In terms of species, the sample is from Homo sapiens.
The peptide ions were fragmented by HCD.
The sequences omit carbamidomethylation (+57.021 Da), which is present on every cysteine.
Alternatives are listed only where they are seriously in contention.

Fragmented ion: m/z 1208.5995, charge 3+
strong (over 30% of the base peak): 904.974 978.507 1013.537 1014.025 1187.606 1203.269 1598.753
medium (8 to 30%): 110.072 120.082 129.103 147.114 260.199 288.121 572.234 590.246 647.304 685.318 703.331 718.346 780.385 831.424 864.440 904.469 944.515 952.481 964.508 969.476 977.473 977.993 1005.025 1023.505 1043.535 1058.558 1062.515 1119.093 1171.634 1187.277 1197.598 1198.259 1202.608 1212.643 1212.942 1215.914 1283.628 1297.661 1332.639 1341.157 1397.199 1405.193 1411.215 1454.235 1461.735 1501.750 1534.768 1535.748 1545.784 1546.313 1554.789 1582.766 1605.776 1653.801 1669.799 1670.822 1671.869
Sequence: KSSQSEALLNITNNGIHFAPLQTFTDEEM(ox)MIK, 55% / KSSQSEALLNITNNGIHFAPLQTFTDEEMM(ox)IK, 30%
The site of the modification is ambiguous.
Source protein: Short/branched chain specific acyl-CoA dehydrogenase, mitochondrial (ACADSB, P45954)
Location: 34-65
Organism: Homo sapiens
Neutral mass: 3622.777 Da
What each peak is for the leading candidate:
m/z 147.114: y1
m/z 260.199: y2
m/z 1598.753: y13
m/z 1669.799: y14
m/z 977.473: y16^2+
m/z 1062.515: y18^2+
m/z 1283.628: y22^2+
m/z 1397.199: y24^2+
m/z 647.304: b6
m/z 718.346: b7
m/z 831.424: b8
m/z 944.515: b9
m/z 1058.558: b10
m/z 1171.634: b11
m/z 904.469: b17^2+
m/z 977.993: b18^2+
m/z 1013.537: b19^2+
m/z 129.103: y1-H2O
m/z 969.476: b18-NH3^2+
m/z 1005.025: b19-NH3^2+
m/z 1297.661: b24-H2O^2+
m/z 1534.768: b28-H2O^2+
m/z 1187.277: precursor-CH4SO^3+
m/z 1202.608: precursor-H2O^3+
m/z 288.121: internal SEA
m/z 110.072: imm. H
m/z 120.082: imm. F
m/z 904.974: b17^2+ M+1